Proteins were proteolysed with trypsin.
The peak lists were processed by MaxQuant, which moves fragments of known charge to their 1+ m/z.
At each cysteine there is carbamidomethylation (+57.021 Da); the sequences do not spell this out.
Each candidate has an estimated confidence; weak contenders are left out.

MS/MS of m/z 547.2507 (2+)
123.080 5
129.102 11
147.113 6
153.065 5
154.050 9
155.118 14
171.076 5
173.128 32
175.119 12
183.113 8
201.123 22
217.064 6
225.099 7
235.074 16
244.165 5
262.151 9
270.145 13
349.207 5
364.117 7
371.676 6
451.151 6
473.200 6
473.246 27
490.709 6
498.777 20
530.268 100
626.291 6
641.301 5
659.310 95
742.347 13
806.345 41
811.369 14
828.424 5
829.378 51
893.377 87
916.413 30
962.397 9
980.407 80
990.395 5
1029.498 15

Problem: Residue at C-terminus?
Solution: Arginine (R).

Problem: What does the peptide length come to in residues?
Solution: It has 10 residues.

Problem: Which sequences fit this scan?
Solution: ISSM[+15.9949]EGPNSR
Conf.: 0.99

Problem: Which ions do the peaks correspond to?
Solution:
| m/z | ion |
|---|---|
| 530.268 | y5 |
| 659.310 | y6 |
| 893.377 | y8 |
| 980.407 | y9 |
| 829.378 | y8-CH4SO |
| 806.345 | y7 |
| 173.128 | a2 |
| 916.413 | y9-CH4SO |
| 473.246 | y4 |
| 201.123 | b2 |
| 235.074 | internal SM[+15.9949] |
| 270.145 | b3-H2O |
| 742.347 | y7-CH4SO |
| 175.119 | y1 |
| 962.397 | y9-H2O |
| 262.151 | y2 |
| 183.113 | b2-H2O |
| 364.117 | internal SM[+15.9949]E |
| 490.709 | y9++ |
| 451.151 | internal SSM[+15.9949]E |
| 217.064 | internal SM[+15.9949]-H2O |
| 641.301 | y6-H2O |

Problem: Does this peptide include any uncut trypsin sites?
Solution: Zero.

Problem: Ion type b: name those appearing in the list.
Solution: b2.